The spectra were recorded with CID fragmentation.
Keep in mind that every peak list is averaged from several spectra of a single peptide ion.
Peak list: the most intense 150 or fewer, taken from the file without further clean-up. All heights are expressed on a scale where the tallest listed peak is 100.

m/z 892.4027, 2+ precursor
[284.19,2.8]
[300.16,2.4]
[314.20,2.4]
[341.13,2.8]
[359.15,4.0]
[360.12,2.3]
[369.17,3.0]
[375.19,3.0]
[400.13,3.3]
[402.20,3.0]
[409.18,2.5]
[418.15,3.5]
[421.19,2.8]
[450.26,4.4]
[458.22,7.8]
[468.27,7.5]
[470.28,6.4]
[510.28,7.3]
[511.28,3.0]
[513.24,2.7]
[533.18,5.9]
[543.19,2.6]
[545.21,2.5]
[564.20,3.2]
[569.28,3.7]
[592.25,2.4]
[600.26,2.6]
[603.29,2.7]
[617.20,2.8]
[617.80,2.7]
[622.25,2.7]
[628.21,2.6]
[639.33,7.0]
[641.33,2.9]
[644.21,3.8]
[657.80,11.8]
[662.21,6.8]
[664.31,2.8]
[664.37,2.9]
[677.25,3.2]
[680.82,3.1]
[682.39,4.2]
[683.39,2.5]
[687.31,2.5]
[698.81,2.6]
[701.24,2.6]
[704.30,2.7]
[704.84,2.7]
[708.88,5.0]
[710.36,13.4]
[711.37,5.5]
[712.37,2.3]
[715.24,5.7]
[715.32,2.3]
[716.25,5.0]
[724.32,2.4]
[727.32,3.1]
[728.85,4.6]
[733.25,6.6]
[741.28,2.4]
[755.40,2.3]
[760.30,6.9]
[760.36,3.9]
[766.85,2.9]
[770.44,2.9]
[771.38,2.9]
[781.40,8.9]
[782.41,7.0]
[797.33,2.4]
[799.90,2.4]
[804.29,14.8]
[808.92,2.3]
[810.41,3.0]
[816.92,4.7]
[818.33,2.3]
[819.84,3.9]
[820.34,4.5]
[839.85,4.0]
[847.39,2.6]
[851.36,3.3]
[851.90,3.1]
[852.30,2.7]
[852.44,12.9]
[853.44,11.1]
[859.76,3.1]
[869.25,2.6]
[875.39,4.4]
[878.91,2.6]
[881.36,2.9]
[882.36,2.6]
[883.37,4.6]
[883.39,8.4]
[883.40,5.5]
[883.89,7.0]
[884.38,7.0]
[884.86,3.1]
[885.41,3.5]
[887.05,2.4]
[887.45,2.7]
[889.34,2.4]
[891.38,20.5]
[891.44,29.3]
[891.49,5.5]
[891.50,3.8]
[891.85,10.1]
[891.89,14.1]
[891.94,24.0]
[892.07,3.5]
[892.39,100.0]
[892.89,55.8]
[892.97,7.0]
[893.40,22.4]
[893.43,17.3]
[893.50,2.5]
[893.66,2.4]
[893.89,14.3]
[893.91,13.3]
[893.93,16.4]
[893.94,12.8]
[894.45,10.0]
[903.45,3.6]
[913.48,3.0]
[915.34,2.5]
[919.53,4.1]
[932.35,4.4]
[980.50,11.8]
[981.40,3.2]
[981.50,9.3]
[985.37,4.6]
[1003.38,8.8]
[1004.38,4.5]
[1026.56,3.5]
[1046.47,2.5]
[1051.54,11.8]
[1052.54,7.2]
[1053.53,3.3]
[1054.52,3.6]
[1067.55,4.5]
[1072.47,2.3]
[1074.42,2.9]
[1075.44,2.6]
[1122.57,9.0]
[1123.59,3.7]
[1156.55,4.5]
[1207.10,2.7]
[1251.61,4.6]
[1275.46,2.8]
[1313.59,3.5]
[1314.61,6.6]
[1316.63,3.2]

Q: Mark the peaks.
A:
- y(4)+, 510.28
- y(5)+ +E, 639.33
- y(6)+ +A, 710.36
- y(7)+ +A, 781.40
- y(8)+ +A, 852.44
- y(9)+ +Q, 980.50
- y(10)+ +A, 1051.54
- y(11)+ +A, 1122.57
- y(12)+ +E, 1251.61
- b(5)+, 418.15
- b(6)+ +D, 533.18
- b(7)+ +E, 662.21
- b(8)+ +A, 733.25
- b(9)+ +A, 804.29
- b(10)+ +Q, 932.35
- b(11)+ +A, 1003.38
- b(12)+ +A, 1074.42
- y(12)-NH3++, 617.80
- b(7)-H2O+, 644.21
- b(8)-H2O+, 715.24
- b(10)-NH3+, 915.34
- b(11)-H2O+, 985.37
- parent-H2O++, 883.40
- parent++, 892.39
- y(4)+ iso1, 511.28
- y(6)+ iso1, 711.37
- y(6)+ iso2, 712.37
- b(8)-H2O+ iso1, 716.25
- y(7)+ iso1, 782.41
- y(8)+ iso1, 853.44
- parent-H2O++ iso1, 883.89
- parent++ iso1, 892.89
- parent++ iso2, 893.40
- y(9)+ iso1, 981.50
- b(11)+ iso1, 1004.38
- y(10)+ iso1, 1052.54
- y(10)+ iso2, 1053.53
- y(10)+ iso3, 1054.52
- y(11)+ iso1, 1123.59

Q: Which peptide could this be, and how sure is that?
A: SGDSADEAAQAAAEYLSK, probability 99%

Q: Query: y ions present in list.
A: y4, y5, y6, y7, y8, y9, y10, y11 and y12.

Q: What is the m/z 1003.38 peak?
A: The ion observed at m/z 1003.38 is b(11)+. It represents the first 11 residues (SGDSADEAAQA), charge 1+.

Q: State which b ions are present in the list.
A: b5, b6, b7, b8, b9, b10, b11 and b12.